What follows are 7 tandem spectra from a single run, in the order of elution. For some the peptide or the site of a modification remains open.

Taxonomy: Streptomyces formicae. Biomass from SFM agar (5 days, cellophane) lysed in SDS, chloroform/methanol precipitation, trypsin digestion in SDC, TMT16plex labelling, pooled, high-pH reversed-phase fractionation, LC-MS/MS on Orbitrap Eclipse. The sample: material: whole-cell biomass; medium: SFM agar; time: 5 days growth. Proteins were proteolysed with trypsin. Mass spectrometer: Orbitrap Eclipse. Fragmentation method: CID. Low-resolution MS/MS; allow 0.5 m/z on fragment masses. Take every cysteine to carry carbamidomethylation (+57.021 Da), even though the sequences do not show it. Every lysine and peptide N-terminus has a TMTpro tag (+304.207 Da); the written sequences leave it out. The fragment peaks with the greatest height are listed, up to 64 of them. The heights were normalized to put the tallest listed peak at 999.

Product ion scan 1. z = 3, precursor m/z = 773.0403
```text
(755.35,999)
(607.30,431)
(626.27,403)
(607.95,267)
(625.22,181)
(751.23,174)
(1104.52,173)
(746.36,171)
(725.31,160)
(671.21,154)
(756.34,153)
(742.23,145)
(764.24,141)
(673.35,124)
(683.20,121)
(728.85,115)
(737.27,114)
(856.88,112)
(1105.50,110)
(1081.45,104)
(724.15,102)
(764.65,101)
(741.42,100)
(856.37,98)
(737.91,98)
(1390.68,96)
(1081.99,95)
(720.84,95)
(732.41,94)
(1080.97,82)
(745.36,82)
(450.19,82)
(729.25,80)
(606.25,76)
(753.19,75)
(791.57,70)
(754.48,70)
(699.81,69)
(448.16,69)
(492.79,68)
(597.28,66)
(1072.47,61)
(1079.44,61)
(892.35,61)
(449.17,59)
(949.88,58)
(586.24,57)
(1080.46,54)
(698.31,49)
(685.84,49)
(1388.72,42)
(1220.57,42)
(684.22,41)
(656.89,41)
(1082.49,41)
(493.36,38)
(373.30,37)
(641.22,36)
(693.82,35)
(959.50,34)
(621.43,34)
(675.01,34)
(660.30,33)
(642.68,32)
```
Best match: DADSAQPDGGDRYYEVVR
Estimated confidence: 0.90
Taxon: Streptomyces formicae; Order not shown by the fragments: D1-D3, S4-A5, P7-D8, G9-D11, Y13-E15, V16-R18
Labelled peaks: y3 = 373.30, y7^2+ = 492.79, b3 = 606.25, y10^2+ = 607.30, b12^2+ = 745.36, b5-H2O = 746.36, b5 = 764.24, y15^2+ = 856.88, b6 = 892.35, y8-H2O = 1081.45, b8 = 1104.52, b8 iso1 = 1105.50

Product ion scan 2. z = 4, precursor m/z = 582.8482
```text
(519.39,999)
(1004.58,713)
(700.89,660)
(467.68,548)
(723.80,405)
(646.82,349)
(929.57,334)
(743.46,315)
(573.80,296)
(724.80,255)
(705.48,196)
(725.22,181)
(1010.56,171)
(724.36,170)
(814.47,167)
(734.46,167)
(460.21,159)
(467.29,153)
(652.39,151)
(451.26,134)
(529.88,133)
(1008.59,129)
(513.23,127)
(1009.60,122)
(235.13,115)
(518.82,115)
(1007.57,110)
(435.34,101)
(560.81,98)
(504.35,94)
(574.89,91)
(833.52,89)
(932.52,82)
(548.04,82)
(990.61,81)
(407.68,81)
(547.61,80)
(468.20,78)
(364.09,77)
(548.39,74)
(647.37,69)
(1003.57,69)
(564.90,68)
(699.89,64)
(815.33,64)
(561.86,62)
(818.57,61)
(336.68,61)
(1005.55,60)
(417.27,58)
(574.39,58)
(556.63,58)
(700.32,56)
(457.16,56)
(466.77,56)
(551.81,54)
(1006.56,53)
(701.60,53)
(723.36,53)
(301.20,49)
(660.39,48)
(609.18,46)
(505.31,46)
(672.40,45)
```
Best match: ARESLTAVTAPLAVRAELR
Estimated confidence: 0.50
Lower-ranked matches: anything else, probability 0.50
Labelled peaks: y7^2+ = 407.68, y3 = 417.27, y9^2+ = 513.23, b11^2+ = 701.60, y14^2+ = 734.46, y6 = 743.46, y7 = 814.47, y7 iso1 = 815.33, a5 = 833.52, y9-NH3 = 1007.57

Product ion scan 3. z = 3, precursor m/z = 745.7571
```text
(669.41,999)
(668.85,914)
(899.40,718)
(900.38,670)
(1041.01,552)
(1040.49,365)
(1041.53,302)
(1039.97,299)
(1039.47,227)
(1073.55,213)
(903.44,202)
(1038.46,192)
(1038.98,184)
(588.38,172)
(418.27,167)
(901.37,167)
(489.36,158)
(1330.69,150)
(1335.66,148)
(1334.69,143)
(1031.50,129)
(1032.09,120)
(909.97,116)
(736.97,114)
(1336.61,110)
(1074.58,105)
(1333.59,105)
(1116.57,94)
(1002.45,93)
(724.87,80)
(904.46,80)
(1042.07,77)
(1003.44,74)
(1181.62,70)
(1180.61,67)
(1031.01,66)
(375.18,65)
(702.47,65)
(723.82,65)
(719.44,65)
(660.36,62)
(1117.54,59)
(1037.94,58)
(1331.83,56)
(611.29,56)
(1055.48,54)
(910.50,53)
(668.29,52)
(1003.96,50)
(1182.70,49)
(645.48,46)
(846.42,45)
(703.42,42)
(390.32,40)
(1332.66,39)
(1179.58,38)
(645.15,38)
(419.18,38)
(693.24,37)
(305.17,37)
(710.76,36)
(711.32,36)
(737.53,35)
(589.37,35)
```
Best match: LNAVSKDPQQEIER
Estimated confidence: 0.60
Lower-ranked matches: anything else, probability 0.40
Labelled peaks: a1 = 390.32, b1 = 418.27, b1 iso1 = 419.18, b7^2+ = 668.85, b4 = 702.47, y9^2+ = 723.82, y7 = 899.40, b11^2+ or y13^2+ = 909.97, b13^2+ = 1031.50

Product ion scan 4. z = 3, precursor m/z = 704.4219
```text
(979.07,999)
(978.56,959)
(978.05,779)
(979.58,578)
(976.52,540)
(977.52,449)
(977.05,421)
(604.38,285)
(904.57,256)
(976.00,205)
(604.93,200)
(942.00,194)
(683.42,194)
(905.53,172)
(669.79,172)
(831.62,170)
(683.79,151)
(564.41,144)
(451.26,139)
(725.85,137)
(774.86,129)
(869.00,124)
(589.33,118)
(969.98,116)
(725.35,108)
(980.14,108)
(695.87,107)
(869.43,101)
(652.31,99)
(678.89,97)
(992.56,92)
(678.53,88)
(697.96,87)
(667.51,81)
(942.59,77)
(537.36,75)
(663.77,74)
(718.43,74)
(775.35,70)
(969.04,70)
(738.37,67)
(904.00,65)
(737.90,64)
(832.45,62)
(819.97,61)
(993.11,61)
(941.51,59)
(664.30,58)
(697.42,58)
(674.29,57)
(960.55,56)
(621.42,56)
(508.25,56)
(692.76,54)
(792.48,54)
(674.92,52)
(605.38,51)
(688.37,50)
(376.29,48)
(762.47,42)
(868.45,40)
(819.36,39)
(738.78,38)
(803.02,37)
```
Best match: ANVEGKPVAYVSLR
Estimated confidence: 0.75
Lower-ranked matches: anything else, probability 0.25
Labelled peaks: b1 = 376.29, b3 = 589.33, b6^2+ = 604.38, y10^2+ = 697.42, b4 = 718.43, b9^2+ = 737.90, b5 = 775.35, b11^2+ = 869.43, y8 = 904.57, y8 iso1 = 905.53, b13^2+ = 969.04

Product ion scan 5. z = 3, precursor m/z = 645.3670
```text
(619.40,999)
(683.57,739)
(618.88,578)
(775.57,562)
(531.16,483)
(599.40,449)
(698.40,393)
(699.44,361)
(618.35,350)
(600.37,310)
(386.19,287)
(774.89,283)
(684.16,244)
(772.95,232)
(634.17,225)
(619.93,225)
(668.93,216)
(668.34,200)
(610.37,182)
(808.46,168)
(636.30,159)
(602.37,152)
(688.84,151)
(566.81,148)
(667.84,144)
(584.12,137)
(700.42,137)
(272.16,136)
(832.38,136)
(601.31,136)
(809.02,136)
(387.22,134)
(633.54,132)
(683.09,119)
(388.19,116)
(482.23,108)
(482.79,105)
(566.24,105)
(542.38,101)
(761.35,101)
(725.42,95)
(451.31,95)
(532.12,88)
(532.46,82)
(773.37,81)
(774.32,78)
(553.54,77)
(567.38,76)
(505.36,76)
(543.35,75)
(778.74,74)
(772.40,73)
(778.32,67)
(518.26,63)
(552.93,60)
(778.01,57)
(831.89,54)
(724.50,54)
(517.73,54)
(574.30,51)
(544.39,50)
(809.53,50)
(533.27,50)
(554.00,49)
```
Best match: unassigned

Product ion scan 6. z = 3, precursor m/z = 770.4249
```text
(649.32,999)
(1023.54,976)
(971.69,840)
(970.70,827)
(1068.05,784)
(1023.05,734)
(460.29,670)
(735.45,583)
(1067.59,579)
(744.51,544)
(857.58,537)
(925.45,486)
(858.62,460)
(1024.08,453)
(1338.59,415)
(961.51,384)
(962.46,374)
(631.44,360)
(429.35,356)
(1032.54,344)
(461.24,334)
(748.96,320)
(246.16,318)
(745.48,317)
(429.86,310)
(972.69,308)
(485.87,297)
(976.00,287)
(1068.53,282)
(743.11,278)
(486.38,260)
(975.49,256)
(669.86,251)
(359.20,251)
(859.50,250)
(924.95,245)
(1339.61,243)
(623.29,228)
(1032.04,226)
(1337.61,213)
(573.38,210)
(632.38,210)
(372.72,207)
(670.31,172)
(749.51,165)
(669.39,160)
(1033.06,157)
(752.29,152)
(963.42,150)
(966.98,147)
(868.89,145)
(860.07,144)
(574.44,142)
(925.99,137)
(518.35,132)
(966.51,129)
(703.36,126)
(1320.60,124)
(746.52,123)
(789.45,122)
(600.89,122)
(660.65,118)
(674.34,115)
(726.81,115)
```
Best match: unidentified

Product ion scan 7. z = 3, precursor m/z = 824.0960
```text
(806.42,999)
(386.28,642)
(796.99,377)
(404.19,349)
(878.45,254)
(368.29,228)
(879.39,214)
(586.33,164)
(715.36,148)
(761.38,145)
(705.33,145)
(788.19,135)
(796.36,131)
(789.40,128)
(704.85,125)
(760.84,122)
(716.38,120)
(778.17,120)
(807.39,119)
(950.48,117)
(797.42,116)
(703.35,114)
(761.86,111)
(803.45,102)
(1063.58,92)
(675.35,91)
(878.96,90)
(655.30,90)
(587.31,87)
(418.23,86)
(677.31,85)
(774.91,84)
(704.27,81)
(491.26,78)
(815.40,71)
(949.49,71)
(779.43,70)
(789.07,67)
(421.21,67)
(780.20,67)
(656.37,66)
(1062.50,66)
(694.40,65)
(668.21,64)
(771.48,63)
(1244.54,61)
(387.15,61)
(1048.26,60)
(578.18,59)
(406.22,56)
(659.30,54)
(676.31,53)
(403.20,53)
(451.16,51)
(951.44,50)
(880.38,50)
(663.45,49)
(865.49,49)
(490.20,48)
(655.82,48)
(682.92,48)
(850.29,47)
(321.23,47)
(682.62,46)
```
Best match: unknown